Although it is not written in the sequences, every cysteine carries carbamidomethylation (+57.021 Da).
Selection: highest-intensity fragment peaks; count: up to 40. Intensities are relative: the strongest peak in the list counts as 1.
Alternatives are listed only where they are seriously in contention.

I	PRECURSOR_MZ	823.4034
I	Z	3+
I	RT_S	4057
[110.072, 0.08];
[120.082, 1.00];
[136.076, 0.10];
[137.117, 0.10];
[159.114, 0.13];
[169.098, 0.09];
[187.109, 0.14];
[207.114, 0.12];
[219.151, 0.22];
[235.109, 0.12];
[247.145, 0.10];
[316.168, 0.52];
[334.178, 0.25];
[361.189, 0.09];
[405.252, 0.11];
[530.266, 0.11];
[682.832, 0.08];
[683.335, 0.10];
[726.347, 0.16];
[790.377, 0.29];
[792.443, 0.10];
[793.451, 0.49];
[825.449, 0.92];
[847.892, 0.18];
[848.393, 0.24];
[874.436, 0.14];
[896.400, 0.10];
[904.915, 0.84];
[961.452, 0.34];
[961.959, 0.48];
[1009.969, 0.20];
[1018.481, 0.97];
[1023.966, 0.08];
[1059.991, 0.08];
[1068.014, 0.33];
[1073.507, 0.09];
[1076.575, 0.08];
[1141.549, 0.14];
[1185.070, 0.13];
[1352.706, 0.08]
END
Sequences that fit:
1. VSFVNLNDQSGNGDRLCFNVGR (high)
Chemical formula: C103H162N34O35S
Monoisotopic mass: 2467.1663 Da
Bonds covered: 10 of 21
Source protein: WD repeat-containing protein 20 (WDR20, Q8TBZ3)
Precursor neutral mass: 2467.188 Da
Residues whose order the peaks leave open: G11-R22
Interpreted peaks:
ion	m/z
y12++	682.83
y13++	726.35
y14++	790.38
y15++	847.89
y16++	904.92
y17++	961.45
y18++	1018.48
y19++	1068.01
y20++	1141.55
y21++	1185.07
b2	187.11
b3	334.18
y16-NH3++	896.40
y18-NH3++	1009.97
b2-H2O	169.10
b3-H2O	316.17
b5-NH3	530.27
a2	159.11
internal SF-CO	207.11
internal FV-CO	219.15
internal SF	235.11
internal FV	247.15
internal FVN	361.19
imm F	120.08
y12++ iso1	683.34
y15++ iso1	848.39
y17++ iso1	961.96

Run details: Sample organism: Homo sapiens. Cleavage enzyme: trypsin. The data were collected using HCD fragmentation.